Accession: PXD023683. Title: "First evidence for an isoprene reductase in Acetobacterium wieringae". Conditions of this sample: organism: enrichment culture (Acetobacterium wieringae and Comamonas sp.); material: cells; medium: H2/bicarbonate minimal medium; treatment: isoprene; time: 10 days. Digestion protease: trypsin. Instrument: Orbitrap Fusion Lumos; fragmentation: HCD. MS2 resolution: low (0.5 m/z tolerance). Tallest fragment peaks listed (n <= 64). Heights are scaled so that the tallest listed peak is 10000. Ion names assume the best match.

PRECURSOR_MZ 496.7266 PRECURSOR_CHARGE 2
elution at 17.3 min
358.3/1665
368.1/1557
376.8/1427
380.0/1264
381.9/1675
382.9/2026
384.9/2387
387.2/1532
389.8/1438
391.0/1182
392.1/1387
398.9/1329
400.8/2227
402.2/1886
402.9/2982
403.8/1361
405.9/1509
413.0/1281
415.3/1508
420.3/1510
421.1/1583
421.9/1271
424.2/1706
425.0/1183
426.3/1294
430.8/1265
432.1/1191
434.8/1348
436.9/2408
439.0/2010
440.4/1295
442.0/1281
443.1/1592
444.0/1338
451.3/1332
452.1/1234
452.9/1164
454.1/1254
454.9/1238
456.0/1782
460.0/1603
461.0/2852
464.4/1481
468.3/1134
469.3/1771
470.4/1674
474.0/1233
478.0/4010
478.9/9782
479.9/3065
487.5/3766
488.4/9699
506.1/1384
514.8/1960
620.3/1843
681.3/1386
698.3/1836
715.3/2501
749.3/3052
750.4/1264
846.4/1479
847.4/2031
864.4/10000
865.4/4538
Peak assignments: 620.3 (y5), 749.3 (y6 +E), 864.4 (y7 +D), 715.3 (b6), 846.4 (b7 +M), 847.4 (y7-NH3), 698.3 (b6-NH3), 487.5 (parent-H2O^2), 750.4 (y6 iso1), 865.4 (y7 iso1)
Best candidate: KDENNNMK
Estimated probability: 99%
Elemental formula: C38H65N13O16S
Calculated mass: 991.4393 Da
Precursor error: -0.7 ppm
Cleavages seen: 5 of 7
Measured neutral mass: 991.439 Da
Order not shown by the fragments: none